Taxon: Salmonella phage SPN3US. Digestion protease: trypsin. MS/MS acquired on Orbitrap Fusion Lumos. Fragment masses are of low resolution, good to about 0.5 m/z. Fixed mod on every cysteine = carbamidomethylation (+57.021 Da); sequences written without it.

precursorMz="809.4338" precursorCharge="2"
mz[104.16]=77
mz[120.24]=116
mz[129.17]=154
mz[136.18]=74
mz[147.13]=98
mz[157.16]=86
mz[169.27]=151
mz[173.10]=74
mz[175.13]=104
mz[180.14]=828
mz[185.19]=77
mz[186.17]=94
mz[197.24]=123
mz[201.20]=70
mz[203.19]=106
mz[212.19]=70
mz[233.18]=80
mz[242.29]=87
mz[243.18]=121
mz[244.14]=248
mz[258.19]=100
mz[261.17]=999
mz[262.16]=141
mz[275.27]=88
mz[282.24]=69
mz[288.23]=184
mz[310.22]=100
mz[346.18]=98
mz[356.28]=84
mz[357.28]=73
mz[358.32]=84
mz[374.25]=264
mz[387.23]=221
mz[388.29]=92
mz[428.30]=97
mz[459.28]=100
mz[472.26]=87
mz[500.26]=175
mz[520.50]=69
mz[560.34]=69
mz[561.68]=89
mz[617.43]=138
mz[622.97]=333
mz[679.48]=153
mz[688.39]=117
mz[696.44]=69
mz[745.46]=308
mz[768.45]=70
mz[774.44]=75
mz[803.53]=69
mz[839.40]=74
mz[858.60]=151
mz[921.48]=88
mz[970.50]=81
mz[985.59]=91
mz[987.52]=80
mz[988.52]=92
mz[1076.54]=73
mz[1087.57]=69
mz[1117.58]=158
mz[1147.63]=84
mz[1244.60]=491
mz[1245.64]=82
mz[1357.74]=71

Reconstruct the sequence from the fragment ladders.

In neutral form, the 2+ precursor at m/z 809.4338 has a mass of 1616.853 Da.

The y-ion series, read from the C-terminus, with a start of 19.018 (water plus a proton):
y1 147.13: +128.11 = K/Q
y2 275.27: +128.14 = K/Q
y3 388.29: +113.02 = L/I
y4 459.28: +70.99 = A
y5 560.34: +101.06 = T
y6 617.43: +57.09 = G
y7 688.39: +70.96 = A
y8 745.46: +57.07 = G
y9 858.60: +113.14 = L/I
y 1076.54: +217.94 = possibly A + F, or A + M(+15.99), or M + S (order not shown)
y 1147.63: +71.09 = A
y 1244.60: +96.97 = P
y 1357.74: +113.14 = L/I
Remainder from the last y ion to MH+: 260.12 = possibly E + M, or F + L/I, or L/I + M(+15.99), or P + Y (order not shown)

b fragments, read from the N-terminus, starting with one proton (1.007):
b2 261.17: +260.16 = possibly E + M, or F + L/I, or L/I + M(+15.99), or P + Y (order not shown)
b3 374.25: +113.08 = L/I

Combined: (260.16 Da)LPA(217.94 Da)LGAGTAL(K/Q)(K/Q). These steps give only the mass of each gap. Any L could be I.

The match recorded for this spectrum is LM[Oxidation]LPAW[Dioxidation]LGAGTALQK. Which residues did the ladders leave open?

The gap of 260.16 is LM[Oxidation], calculated 260.119.
The gap of 217.94 is W[Dioxidation], calculated 218.069.
Calculated mass 1616.860 Da; observed 1616.853 Da.

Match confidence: 90%
Peak labels:
y1-H2O 129.17
y1 147.13
a2 233.18
b2-H2O 243.18
b2-NH3 244.14
y2-NH3 258.19
b2 261.17
y2 275.27
a3 346.18
b3-H2O 356.28
b3 374.25
y3 388.29
y4 459.28
y5 560.34
y6 617.43
y12(2+) 622.97
y13(2+) 679.48
y7 688.39
y8 745.46
y9 858.60
y10 1076.54
y11 1147.63
y12 1244.60
y12 isotope 1245.64
y13 1357.74